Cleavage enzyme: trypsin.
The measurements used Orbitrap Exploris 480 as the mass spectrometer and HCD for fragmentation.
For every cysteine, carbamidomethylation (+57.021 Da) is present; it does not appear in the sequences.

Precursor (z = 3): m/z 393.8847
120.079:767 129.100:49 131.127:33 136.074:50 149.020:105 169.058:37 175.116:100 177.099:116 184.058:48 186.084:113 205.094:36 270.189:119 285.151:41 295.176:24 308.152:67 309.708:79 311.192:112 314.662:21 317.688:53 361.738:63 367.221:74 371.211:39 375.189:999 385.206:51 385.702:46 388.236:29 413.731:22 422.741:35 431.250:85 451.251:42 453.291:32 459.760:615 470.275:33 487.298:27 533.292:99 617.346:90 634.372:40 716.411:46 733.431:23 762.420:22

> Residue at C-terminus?
Arginine (R).

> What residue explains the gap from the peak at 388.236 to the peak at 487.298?
Subtraction gives 99.062, which matches the residue mass of valine (V) (99.068).

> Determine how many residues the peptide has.
Residues: 11.

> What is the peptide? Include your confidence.
1. GGFGQVFVGRR	firm

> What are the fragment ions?
120.079 = imm. F, 175.116 = y1, 177.099 = int(GF-28), 186.084 = int(GQ), 205.094 = int(GF), 285.151 = int(GQV), 317.688 = y5(2+), 367.221 = y6(2+), 371.211 = y3-17, 388.236 = y3, 422.741 = y7-17(2+), 431.250 = y7(2+), 451.251 = y8-17(2+), 459.760 = y8(2+), 470.275 = y4-17, 487.298 = y4, 533.292 = y9(2+), 617.346 = y5-17, 634.372 = y5, 716.411 = y6-17, 733.431 = y6

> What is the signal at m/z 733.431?
At m/z 733.431 the ion is y6, which denotes the last 6 residues (VFVGRR), charge 1+.